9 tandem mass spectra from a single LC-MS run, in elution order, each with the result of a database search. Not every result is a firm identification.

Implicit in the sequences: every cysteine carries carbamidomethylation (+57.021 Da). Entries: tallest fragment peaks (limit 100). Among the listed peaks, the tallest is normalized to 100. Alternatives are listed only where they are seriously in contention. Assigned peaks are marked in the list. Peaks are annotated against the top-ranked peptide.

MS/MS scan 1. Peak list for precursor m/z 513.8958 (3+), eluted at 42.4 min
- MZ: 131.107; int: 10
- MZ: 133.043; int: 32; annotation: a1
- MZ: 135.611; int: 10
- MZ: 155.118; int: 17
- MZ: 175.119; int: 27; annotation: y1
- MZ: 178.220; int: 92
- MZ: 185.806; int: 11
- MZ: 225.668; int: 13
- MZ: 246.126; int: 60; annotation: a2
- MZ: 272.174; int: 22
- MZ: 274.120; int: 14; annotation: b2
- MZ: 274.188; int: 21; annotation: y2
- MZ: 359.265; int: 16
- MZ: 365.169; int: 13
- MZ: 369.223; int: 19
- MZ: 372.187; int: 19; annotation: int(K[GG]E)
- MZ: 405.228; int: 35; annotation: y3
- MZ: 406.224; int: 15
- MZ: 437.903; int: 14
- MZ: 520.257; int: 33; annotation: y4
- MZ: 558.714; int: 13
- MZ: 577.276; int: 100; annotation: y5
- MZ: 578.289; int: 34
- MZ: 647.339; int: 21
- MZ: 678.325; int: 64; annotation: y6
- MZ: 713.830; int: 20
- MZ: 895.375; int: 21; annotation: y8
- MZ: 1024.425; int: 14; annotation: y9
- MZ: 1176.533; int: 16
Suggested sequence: CLK[GG]EGCTGDMVR - very strong
Source protein: E3 ubiquitin-protein ligase DZIP3 (DZIP3, Q86Y13) | Precursor neutral mass: 1538.666 Da

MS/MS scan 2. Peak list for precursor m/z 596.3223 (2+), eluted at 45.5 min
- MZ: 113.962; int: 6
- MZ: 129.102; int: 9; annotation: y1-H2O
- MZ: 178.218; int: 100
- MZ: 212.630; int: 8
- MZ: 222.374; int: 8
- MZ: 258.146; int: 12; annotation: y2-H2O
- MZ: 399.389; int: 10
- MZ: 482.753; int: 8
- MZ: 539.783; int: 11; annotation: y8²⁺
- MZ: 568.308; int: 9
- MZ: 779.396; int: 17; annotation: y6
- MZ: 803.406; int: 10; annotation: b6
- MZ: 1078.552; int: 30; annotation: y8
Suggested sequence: IGK[GG]ENFIEK - strong
Source protein: General vesicular transport factor p115 (USO1, O60763) | Precursor neutral mass: 1190.630 Da

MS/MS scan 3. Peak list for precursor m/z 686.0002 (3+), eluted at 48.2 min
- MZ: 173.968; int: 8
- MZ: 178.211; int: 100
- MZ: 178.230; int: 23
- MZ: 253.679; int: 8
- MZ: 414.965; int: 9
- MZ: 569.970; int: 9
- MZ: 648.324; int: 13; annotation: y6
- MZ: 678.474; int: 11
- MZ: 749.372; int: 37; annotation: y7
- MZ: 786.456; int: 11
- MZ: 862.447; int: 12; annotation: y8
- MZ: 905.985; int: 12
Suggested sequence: NK[GG]GVYSSTNELTTDSTPK - weak
Precursor neutral mass: 2054.979 Da

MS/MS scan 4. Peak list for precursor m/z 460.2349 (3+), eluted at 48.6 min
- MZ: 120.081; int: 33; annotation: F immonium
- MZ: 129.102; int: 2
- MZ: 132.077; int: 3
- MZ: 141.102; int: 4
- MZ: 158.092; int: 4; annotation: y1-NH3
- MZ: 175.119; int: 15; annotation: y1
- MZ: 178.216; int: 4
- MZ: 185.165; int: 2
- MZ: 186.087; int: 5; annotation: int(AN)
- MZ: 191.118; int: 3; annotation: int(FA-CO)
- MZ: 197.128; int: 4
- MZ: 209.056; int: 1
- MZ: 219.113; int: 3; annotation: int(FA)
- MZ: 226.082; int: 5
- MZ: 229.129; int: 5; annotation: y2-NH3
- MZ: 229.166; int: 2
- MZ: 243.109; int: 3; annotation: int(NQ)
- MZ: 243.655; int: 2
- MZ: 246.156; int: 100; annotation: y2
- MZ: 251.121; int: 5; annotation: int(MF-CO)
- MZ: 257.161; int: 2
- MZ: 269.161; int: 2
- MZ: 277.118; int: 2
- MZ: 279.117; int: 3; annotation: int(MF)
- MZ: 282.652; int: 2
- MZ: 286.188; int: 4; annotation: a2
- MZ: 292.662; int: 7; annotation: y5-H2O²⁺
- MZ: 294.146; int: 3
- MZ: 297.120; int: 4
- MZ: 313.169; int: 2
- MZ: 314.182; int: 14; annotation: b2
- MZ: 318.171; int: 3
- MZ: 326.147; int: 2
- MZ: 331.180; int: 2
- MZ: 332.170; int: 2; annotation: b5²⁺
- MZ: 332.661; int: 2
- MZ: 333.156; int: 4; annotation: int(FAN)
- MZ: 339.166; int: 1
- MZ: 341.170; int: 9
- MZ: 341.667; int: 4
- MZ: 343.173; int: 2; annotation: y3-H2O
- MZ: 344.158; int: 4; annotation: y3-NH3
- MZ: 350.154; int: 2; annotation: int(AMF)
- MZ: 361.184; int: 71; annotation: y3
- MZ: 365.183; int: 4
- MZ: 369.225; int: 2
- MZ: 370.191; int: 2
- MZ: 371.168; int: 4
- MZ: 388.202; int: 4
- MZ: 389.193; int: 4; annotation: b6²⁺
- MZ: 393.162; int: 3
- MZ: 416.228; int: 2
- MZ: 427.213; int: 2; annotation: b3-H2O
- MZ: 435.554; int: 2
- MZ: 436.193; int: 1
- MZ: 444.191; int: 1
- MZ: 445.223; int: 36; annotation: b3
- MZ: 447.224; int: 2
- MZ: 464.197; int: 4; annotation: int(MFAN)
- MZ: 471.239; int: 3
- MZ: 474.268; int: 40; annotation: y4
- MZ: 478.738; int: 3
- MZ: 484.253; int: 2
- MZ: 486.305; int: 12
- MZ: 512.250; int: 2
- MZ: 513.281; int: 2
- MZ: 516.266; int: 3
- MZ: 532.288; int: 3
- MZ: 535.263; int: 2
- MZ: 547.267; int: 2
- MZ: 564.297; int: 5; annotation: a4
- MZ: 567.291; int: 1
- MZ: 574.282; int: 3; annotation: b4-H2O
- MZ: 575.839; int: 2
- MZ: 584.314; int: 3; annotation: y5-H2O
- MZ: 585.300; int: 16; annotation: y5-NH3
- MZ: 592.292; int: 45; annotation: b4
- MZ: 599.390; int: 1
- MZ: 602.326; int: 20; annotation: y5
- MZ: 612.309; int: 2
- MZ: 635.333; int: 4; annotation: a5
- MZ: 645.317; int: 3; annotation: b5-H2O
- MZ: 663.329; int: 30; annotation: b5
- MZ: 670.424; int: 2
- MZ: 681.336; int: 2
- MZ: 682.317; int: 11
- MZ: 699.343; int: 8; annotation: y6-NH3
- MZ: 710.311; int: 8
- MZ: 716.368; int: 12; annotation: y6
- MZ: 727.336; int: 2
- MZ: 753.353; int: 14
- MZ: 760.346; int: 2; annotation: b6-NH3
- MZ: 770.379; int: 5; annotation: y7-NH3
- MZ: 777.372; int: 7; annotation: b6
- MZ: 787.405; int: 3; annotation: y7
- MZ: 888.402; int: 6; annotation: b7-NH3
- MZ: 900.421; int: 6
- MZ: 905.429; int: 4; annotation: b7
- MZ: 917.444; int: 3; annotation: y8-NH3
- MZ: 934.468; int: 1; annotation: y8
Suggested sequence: K[GG]AMFANQLDAR - very strong
Source protein: Fanconi anemia group I protein (FANCI, Q9NVI1) | Precursor neutral mass: 1377.683 Da

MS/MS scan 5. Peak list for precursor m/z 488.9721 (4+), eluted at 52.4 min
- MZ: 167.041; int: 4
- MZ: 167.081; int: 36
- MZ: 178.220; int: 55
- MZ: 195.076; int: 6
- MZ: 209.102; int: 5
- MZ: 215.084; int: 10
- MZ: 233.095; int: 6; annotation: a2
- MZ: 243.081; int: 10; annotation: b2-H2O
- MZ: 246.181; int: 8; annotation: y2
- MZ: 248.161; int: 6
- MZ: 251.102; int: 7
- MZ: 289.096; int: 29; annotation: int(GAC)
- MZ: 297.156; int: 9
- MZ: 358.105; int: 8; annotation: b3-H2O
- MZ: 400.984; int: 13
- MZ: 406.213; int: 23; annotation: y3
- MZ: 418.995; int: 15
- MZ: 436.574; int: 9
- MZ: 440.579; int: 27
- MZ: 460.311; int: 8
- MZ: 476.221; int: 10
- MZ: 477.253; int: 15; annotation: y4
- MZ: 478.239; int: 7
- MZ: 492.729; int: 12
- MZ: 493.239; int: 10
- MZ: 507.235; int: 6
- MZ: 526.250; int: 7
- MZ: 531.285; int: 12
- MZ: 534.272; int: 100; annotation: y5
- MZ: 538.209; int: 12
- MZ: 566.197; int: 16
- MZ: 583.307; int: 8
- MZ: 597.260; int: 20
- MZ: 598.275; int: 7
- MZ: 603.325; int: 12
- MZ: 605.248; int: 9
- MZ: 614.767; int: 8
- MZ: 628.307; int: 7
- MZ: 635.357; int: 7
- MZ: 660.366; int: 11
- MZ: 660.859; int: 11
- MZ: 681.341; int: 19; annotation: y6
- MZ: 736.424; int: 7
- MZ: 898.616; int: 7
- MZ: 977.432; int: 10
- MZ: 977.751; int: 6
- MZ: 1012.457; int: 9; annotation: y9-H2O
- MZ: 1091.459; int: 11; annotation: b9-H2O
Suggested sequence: EMDAHPK[GG]ADYFGACVK - strong
Source protein: LIM domain-containing protein 1 (LIMD1, Q9UGP4) | Precursor neutral mass: 1951.859 Da

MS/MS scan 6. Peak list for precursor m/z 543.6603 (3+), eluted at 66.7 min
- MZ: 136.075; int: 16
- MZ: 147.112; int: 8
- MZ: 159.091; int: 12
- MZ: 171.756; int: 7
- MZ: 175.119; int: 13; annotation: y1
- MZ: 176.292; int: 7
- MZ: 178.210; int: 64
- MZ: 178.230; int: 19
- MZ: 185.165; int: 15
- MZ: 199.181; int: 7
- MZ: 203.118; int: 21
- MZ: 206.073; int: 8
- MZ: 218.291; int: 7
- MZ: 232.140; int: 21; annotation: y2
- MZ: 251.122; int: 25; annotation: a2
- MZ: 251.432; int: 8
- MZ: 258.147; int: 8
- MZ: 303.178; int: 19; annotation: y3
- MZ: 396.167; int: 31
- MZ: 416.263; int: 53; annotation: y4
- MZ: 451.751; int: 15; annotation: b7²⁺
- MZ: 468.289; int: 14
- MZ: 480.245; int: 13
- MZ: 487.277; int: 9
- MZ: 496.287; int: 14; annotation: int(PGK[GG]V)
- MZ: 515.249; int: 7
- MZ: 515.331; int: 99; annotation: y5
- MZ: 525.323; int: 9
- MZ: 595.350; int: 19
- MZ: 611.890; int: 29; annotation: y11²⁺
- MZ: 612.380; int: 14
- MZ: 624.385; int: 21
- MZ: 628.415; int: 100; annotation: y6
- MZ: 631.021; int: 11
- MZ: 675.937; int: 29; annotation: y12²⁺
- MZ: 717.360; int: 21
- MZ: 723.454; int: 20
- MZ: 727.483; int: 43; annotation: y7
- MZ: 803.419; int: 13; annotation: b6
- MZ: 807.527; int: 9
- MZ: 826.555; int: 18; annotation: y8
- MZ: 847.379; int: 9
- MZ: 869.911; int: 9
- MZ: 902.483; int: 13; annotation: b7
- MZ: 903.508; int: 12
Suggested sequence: FMKPGK[GG]VVLVLAGR - very strong
Source protein: Large ribosomal subunit protein eL27 (RPL27, P61353) | Precursor neutral mass: 1627.959 Da

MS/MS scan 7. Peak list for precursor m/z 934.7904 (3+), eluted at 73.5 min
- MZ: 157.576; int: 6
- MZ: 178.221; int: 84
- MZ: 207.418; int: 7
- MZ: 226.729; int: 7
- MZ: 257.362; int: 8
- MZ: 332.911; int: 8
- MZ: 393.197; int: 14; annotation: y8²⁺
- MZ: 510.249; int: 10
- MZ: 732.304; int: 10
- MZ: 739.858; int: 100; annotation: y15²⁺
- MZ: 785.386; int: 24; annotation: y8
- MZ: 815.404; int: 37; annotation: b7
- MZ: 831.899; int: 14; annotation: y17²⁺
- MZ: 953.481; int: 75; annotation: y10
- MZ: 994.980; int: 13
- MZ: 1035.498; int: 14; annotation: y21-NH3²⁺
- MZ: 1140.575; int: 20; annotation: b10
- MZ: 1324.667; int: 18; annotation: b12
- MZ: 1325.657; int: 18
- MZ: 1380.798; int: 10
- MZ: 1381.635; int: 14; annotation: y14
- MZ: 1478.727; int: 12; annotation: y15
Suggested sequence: AK[GG]AAEMVPDLPSPPMEAPAPASNPSGR - weak
Precursor neutral mass: 2801.349 Da

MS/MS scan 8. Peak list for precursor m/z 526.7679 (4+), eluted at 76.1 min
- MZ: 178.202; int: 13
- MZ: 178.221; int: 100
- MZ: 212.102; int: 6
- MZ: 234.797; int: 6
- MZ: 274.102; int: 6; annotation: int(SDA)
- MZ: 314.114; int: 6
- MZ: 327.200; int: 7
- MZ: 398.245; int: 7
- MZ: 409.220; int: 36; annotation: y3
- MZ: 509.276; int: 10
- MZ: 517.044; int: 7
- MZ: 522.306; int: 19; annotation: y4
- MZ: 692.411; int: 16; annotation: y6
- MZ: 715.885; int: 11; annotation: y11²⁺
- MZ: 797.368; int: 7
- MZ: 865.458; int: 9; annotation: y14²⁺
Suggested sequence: ATSDADLK[GG]EHMVGIIFSR - strong
Source protein: E3 ubiquitin-protein ligase MYCBP2 (MYCBP2, O75592) | Precursor neutral mass: 2103.042 Da

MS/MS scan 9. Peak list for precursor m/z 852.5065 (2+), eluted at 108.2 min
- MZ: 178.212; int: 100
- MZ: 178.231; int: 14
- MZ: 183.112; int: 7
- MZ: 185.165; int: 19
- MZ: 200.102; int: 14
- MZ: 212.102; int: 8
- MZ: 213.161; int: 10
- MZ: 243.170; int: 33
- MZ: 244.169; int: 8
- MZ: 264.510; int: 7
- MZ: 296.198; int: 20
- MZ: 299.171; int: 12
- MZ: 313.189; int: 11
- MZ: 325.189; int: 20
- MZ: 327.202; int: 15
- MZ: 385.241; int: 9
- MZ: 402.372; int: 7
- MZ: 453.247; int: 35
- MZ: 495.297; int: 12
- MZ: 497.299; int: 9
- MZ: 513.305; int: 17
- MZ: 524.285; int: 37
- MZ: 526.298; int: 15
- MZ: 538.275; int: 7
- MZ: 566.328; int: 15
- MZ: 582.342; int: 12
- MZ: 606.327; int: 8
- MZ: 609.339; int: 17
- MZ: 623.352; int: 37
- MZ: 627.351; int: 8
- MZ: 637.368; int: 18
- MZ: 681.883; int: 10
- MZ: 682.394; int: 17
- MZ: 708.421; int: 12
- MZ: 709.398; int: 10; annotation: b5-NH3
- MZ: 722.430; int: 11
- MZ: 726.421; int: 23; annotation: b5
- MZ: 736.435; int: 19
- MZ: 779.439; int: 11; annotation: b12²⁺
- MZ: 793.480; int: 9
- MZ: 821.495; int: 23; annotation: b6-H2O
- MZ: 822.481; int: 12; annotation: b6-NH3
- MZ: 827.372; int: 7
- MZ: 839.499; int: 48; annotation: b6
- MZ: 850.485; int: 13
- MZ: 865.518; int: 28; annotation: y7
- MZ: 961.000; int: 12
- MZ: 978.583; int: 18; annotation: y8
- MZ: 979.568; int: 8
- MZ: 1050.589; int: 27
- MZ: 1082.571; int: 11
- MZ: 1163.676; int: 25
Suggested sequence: QLK[GG]LEIYADLKKK - weak / ARLPAGIRFIISFSR - very weak
Precursor neutral mass: 1702.998 Da

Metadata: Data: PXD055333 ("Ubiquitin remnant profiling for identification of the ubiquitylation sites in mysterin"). The sample was sourced from Homo sapiens. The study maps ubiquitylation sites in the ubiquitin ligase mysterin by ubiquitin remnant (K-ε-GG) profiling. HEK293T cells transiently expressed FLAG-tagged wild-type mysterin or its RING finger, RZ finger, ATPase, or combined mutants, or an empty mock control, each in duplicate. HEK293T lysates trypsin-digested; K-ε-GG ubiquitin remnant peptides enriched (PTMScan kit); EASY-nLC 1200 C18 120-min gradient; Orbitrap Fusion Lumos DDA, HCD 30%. The sample: strain: HEK293T; material: cells; genotype: mysterin RING finger mutant (H4014N) overexpression; extract: K-ε-GG ubiquitin remnant peptide enrichment. Enzymatic digestion was performed using trypsin. Precursors were fragmented using HCD; instrument: Orbitrap Fusion Lumos.